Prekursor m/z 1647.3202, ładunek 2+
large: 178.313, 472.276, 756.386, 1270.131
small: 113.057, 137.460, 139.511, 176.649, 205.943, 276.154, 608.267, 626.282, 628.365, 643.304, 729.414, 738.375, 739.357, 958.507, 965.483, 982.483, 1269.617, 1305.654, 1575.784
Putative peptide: LLSGENAAPEPVASDAPVAADATSTTQTGVPVEK (prob. 0.60)
Precursor neutral mass: 3292.626 Da
Annotated peaks: [(276.154, "y2+"), (472.276, "y4+"), (628.365, "y6+"), (729.414, "y7+"), (738.375, "b8-H2O+"), (739.357, "b8-NH3+"), (756.386, "b8+"), (982.483, "b10+"), (1575.784, "y16+")]

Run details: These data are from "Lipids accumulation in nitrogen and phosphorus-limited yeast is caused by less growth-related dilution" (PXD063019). The study covers Yarrowia lipolytica and Rhodotorula toruloides. The proteins had been digested by trypsin. Fragmented by HCD.